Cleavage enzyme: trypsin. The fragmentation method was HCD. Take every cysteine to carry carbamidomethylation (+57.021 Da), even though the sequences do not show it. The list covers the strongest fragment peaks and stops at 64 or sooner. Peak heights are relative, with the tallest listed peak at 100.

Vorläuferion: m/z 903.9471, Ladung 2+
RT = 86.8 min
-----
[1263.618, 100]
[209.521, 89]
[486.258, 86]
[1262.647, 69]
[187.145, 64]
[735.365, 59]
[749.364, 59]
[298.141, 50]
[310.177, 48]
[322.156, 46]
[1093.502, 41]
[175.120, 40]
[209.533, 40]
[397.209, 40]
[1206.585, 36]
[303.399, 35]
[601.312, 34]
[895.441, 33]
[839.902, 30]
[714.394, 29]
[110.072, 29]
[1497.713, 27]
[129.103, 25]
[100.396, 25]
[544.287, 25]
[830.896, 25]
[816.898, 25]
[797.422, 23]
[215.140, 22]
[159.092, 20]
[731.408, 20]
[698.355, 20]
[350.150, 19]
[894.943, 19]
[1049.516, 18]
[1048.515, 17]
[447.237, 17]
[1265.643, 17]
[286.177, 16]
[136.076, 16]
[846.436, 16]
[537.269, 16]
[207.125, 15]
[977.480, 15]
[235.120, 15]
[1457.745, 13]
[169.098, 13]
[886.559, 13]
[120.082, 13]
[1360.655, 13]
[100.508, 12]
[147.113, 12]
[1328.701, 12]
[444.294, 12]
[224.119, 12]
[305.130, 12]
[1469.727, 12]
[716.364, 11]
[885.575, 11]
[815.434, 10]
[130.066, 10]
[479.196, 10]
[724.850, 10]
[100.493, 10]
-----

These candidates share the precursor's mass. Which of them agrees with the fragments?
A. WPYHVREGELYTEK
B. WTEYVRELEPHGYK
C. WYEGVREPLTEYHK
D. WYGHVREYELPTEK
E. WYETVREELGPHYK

The answer is E, WYETVREELGPHYK. Matched ions (b and y): 2 for A, 7 for B, 8 for C, 4 for D and 16 for E.

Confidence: very high
Peak labels:
immonium H	110.072
y1-H2O	129.103
immonium Y	136.076
y1	147.113
immonium W	159.092
y2	310.177
a2	322.156
b2	350.150
int. ELGP	397.209
y3	447.237
b3	479.196
y4	544.287
y5	601.312
y6	714.394
b12²⁺	749.364
b13²⁺	830.896
p-H2O²⁺	894.943
p-NH3²⁺	895.441
b8	1093.502
b9	1206.585
y11	1328.701
b11	1360.655
y12	1457.745
a12	1469.727
b12	1497.713